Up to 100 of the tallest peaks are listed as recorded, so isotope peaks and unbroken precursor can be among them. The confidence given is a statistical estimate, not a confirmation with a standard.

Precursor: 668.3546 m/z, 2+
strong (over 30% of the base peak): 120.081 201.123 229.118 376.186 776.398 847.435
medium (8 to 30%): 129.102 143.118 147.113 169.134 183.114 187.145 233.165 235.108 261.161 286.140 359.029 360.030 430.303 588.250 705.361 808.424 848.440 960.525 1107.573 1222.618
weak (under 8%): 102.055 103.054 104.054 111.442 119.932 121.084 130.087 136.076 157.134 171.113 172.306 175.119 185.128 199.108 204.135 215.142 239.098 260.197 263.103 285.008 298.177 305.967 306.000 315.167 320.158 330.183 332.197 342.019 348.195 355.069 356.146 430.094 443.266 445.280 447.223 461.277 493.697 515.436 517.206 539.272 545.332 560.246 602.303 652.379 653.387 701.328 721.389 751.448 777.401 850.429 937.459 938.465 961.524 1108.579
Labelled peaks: imm. F at 120.081, imm. F M+1 at 121.084, y1-H2O at 129.102, y1-NH3 at 130.087, GL-CO internal at 143.118, y1 at 147.113, IA-CO internal at 157.134, GL internal at 171.113, IA internal at 185.128, a2 at 201.123, b2 at 229.118, FI-CO internal at 233.165, DF-CO internal at 235.108, y2 at 260.197, FI internal at 261.161, DF internal at 263.103, DGL internal at 286.140, FIA internal at 332.197, a3 at 348.195, b3 at 376.186, y4 at 430.303, DFIA internal at 447.223, y5 at 545.332, y6 at 705.361, y7 at 776.398, y7 M+1 at 777.401, y8 at 847.435, y8 M+1 at 848.440, y9 at 960.525, y9 M+1 at 961.524, y11 at 1222.618
Suggested sequence: IDFIAAC[Carbamidomethyl]DGLLK, secure, 99%
PTMs: carbamidomethylation on C7
Mass error: +3.2 ppm
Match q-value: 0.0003
From protein: Molybdopterin molybdenumtransferase (CD630_20690, Q188D6)

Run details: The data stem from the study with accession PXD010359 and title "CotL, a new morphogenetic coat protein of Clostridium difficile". The sample was sourced from Clostridioides difficile 630. Experimental condition: strain: 630; material: spores; extract: total spore proteins, urea 8 M. Proteolytic enzyme: trypsin. Fragment spectra were generated by HCD and measured on Q Exactive HF.